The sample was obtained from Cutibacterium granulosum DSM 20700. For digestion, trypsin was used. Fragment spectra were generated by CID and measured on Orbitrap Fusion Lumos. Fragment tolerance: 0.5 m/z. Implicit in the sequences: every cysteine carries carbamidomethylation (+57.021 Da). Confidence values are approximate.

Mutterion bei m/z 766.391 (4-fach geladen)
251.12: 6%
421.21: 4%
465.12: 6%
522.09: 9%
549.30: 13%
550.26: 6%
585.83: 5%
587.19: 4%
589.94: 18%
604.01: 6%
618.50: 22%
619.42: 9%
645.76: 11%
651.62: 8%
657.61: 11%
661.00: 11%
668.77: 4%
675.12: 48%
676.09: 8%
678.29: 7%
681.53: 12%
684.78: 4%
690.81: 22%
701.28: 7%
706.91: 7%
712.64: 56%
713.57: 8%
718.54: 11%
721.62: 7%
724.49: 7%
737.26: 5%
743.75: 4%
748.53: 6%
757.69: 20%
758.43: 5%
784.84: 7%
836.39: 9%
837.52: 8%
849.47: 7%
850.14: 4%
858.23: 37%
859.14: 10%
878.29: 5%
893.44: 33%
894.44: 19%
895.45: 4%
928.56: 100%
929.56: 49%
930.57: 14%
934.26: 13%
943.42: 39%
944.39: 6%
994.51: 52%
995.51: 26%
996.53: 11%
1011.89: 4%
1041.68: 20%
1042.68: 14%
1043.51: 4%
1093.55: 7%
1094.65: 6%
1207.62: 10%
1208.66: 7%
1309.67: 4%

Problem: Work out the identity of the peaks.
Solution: y4 at 549.30, y4 isotope at 550.26, b10 2+ at 589.94, b11 2+ at 618.50, b18 3+ at 657.61, b12 2+ or y19 3+ at 675.12, y5 at 678.29, b19 3+ at 690.81, y20 3+ or b6 at 712.64, y7 at 836.39, y16 2+ at 858.23, b16 2+ at 878.29, y8 at 893.44, y8 isotope at 894.44, b8 or b17 2+ at 928.56, y18-H2O 2+ at 934.26, y18 2+ at 943.42, y9 at 994.51, y9 isotope at 995.51, b9 at 1041.68, b9 isotope at 1042.68, y10 at 1093.55, y10 isotope at 1094.65, y11 at 1207.62, y11 isotope at 1208.66

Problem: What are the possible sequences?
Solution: ILDRVDTDIHGLPATHTNVTGASECLTR (99%)